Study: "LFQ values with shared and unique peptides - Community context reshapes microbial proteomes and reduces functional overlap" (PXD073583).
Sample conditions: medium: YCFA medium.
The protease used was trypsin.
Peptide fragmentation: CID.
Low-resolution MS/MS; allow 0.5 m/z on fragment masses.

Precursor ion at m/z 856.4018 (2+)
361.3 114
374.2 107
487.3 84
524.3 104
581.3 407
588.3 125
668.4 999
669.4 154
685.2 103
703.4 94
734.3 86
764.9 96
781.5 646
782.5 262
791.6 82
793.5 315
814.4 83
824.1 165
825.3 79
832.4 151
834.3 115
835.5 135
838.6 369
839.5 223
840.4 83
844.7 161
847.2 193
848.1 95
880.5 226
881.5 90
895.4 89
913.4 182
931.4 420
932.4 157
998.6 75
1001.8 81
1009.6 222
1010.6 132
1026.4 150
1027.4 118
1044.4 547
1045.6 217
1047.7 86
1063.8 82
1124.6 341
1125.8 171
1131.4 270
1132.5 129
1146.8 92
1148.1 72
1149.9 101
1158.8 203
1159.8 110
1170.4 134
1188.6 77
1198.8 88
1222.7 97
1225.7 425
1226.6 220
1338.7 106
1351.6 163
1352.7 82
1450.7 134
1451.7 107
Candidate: DEELTDEVISGYVDK
Certainty: 99%
Modifications: none | Bond coverage: 11 of 14 | Organism: Butyrivibrio fibrisolvens | Observed mass: 1710.789 Da | Order taken from the database: D1-E3, D14-K15
Assignments:
- 668.4: y6
- 781.5: y7
- 1044.4: b9
- 1225.7: y11
- 931.4: b8
- 581.3: y5
- 1124.6: y10
- 1131.4: b10
- 782.5: y7 isotope
- 880.5: y8
- 1009.6: y9
- 1226.6: y11 isotope
- 1045.6: b9 isotope
- 913.4: b8-H2O
- 1125.8: y10 isotope
- 1351.6: b12
- 932.4: b8 isotope
- 669.4: y6 isotope
- 832.4: b7
- 1450.7: b13
- 1010.6: y9 isotope
- 1132.5: b10 isotope
- 588.3: b5
- 361.3: y3
- 1451.7: b13 isotope
- 374.2: b3
- 1338.7: y12
- 524.3: y4
- 703.4: b6
- 881.5: y8 isotope
- 487.3: b4
- 814.4: b7-H2O
- 1352.7: b12 isotope
- 1188.6: b11